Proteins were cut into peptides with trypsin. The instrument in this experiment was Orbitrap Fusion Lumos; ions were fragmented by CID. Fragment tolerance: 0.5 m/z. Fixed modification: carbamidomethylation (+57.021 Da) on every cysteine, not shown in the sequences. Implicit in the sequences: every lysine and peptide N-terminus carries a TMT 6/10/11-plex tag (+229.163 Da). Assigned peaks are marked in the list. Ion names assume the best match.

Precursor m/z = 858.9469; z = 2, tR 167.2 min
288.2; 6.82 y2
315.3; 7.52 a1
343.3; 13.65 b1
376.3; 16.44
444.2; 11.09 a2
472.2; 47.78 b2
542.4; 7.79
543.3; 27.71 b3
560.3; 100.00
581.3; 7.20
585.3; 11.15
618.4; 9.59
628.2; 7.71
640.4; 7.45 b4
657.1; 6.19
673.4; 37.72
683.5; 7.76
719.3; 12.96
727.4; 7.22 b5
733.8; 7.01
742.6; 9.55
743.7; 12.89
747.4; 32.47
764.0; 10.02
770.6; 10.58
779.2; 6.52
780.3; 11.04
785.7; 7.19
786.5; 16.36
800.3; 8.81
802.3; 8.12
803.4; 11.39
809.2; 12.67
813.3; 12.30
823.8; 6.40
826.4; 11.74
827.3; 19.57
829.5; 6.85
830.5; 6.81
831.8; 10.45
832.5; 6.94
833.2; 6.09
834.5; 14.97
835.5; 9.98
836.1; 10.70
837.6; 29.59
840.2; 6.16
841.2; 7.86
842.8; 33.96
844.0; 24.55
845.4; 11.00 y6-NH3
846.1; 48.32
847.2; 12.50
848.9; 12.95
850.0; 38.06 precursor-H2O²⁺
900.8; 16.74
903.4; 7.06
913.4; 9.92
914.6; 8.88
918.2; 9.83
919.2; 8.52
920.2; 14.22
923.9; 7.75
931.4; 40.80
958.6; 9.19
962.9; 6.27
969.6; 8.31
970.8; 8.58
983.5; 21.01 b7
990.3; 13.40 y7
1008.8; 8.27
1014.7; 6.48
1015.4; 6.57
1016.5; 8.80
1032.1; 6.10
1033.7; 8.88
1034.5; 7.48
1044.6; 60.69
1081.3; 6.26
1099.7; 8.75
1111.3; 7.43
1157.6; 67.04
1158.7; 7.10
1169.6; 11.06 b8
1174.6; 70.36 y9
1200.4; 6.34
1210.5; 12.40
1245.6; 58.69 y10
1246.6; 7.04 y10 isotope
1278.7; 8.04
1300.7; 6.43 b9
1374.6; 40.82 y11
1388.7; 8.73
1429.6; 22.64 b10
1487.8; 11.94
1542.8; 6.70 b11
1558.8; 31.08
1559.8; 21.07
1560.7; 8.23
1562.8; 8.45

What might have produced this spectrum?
{"LEAPSQQWMELR": "99%"}

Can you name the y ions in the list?
y2, y7, y9, y10 and y11.

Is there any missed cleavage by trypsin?
Zero.

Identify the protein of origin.
5-hydroxyisourate hydrolase (RGD1309350_predicted, A6HXK1), residues 72 to 83 (other genes whose proteins hold it: 1).